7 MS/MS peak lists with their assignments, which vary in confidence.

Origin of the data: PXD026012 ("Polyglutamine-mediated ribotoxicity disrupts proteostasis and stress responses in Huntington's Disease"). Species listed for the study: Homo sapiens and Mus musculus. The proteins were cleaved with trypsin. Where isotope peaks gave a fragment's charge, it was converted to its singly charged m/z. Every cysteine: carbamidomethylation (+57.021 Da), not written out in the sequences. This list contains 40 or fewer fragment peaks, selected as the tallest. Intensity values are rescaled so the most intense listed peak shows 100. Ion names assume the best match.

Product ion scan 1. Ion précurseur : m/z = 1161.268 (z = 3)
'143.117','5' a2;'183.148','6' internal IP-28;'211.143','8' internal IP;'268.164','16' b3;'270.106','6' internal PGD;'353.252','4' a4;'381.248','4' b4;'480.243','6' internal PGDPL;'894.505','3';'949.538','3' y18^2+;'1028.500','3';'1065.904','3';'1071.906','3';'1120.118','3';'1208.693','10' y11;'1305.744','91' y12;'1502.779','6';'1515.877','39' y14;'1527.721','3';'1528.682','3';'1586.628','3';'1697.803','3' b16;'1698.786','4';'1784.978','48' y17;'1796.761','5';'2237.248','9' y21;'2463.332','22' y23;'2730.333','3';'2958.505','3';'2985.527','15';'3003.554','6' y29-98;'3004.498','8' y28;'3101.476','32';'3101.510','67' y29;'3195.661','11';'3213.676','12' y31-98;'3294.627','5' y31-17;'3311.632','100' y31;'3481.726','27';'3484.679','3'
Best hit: GIPLPTGDTS[Phospho]PEPELLPGDPLPPPKEVINGNIK
Confidence: 55%
Other possibilities: GIPLPT[Phospho]GDTSPEPELLPGDPLPPPKEVINGNIK [20%]; GIPLPTGDT[Phospho]SPEPELLPGDPLPPPKEVINGNIK [10%]
Protein: Eukaryotic translation initiation factor 3 subunit G (Eif3g, Q9Z1D1); Organism: Mus musculus

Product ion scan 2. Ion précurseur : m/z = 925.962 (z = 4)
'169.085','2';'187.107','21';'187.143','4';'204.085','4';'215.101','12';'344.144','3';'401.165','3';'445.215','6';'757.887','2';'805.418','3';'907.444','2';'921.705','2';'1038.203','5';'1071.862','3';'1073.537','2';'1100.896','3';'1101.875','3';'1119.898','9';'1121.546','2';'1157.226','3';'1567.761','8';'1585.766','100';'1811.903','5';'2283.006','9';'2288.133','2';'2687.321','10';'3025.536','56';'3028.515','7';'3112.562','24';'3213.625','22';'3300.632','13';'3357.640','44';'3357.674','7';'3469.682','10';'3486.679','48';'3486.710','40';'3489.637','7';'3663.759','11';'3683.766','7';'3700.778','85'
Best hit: unassigned

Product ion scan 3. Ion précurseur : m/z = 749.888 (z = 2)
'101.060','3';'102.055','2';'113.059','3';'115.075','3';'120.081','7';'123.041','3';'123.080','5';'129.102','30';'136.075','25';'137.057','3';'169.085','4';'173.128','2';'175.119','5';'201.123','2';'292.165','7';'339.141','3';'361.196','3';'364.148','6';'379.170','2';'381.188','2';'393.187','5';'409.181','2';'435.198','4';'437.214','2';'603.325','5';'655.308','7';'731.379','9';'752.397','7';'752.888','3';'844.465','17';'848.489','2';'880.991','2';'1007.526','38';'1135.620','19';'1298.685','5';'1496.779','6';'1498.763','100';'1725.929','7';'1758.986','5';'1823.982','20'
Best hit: none found

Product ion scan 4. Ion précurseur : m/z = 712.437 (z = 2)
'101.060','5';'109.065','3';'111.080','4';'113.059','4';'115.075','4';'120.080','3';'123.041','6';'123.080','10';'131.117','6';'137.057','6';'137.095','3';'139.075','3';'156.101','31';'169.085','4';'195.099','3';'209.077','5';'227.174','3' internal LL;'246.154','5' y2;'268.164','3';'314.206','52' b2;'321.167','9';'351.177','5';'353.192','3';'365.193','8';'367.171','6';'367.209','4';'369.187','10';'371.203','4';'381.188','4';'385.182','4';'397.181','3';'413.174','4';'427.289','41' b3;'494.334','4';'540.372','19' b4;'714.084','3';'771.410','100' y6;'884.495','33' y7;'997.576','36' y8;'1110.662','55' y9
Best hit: LK[Lactyl]LLLPWLEAR
Confidence: 75%

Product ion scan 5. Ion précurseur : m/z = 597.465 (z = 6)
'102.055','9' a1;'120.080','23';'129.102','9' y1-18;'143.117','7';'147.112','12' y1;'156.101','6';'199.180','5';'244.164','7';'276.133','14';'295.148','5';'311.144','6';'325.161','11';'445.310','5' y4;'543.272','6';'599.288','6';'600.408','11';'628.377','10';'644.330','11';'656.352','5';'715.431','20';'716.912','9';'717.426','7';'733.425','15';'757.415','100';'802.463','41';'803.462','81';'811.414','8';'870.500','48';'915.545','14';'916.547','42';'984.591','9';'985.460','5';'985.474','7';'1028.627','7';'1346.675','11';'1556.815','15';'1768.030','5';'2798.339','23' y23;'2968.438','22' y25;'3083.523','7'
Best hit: ESNPALGIDCLHK[Crotonyl]GSNDM[Oxidation]QYQHVIETLIGKK
Confidence: 25%

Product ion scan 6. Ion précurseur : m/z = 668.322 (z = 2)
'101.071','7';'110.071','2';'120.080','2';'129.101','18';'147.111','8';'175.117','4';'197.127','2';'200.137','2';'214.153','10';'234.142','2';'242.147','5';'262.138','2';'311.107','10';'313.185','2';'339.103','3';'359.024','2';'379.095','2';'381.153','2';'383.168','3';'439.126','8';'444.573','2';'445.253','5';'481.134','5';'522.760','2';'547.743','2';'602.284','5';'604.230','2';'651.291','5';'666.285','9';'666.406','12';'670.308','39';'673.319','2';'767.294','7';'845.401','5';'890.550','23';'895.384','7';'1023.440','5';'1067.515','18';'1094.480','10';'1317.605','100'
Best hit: no confident match

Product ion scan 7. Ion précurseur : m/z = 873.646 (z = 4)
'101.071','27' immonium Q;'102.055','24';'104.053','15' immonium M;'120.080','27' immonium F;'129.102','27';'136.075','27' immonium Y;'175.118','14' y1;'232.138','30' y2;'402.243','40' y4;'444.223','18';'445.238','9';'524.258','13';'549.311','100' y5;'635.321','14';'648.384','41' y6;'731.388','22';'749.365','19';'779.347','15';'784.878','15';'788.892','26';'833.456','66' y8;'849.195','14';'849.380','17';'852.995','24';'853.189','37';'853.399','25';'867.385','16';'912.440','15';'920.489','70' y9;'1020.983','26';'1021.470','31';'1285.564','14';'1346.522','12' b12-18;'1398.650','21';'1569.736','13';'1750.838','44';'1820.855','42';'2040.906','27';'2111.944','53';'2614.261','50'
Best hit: LGTDK[Crotonyl]CDNSSMSLQM[Oxidation]GYTQGANQSGQVFGLGR
Confidence: 30%
Other possibilities: LGTDK[Crotonyl]CDNSSM[Oxidation]SLQMGYTQGANQSGQVFGLGR [5%]